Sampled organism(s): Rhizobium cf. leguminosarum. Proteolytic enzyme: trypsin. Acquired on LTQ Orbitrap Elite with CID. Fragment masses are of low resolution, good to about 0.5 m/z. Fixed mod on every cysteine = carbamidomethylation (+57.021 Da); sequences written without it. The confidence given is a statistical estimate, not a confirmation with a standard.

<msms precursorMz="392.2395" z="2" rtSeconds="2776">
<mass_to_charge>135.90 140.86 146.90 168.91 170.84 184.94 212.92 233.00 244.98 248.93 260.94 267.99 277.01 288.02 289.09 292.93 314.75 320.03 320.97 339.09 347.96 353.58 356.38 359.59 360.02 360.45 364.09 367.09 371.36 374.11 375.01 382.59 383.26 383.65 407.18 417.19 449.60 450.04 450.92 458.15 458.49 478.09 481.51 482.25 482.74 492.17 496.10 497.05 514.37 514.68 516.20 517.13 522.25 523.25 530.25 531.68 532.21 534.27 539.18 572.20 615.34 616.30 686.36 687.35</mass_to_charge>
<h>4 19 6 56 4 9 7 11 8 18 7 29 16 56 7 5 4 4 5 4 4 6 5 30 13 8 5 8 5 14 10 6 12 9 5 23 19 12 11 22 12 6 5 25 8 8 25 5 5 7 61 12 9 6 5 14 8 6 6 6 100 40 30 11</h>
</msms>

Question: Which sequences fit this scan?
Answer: PAVVEIR (98%)

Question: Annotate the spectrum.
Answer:
a2: 140.86
b2: 168.91
b3: 267.99
y2: 288.02
b4: 367.09
parent-H2O++: 383.26
y3: 417.19
b5-H2O: 478.09
b5: 496.10
b5 M+1: 497.05
y4: 516.20
y4 M+1: 517.13
y5: 615.34
y5 M+1: 616.30
y6: 686.36
y6 M+1: 687.35